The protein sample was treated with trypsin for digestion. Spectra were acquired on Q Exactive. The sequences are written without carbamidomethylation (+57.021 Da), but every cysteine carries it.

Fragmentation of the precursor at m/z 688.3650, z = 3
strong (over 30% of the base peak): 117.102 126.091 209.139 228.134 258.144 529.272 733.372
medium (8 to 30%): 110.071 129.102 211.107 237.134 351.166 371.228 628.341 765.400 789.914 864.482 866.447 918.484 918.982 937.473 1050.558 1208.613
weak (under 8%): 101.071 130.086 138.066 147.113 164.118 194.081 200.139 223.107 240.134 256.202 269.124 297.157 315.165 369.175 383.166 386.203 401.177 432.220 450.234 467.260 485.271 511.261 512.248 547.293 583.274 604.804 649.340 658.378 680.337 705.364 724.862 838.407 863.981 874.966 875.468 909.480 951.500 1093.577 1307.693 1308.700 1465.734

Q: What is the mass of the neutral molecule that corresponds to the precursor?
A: Computed: 2062.073 Da. Method: (m/z − 1.00728) × 3.

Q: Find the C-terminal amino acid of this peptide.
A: The residue is lysine (K).

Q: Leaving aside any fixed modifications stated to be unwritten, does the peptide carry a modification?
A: Yes, it bears acetylation on K4.

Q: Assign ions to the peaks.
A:
  101.071 Imm-Q
  110.071 Imm-H
  126.091 Imm-K(ac)-NH3
  129.102 y1-H2O
  130.086 y1-NH3
  147.113 y1
  200.139 a2
  209.139 internal-HV-CO
  211.107 b2-NH3
  228.134 b2
  237.134 internal-HV
  240.134 internal-SK(+42.01)-H2O
  258.144 internal-SK(+42.01)
  269.124 internal-PGGG
  297.157 b3-H2O
  315.165 b3
  371.228 internal-SK(+42.01)I
  383.166 internal-PGGGN
  386.203 internal-QSK(+42.01)
  432.220 y5
  467.260 b4-H2O
  485.271 b4
  512.248 y6-NH3
  529.272 y6
  547.293 y11 2+
  604.804 y12 2+
  628.341 y7
  724.862 y15-NH3 2+
  733.372 y15 2+
  765.400 y8
  789.914 y16 2+
  866.447 y9
  874.966 y17 2+
  875.468 y17 2+ 13C
  909.480 y18-H2O 2+
  918.484 y18 2+
  918.982 y18 2+ 13C
  1093.577 y11
  1465.734 y15

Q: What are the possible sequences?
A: VQSK(+42.01)IGSLDNITHVPGGGNK [fairly confident]

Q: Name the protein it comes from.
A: Microtubule-associated protein tau (MAPT, P10636), residues 667 to 686.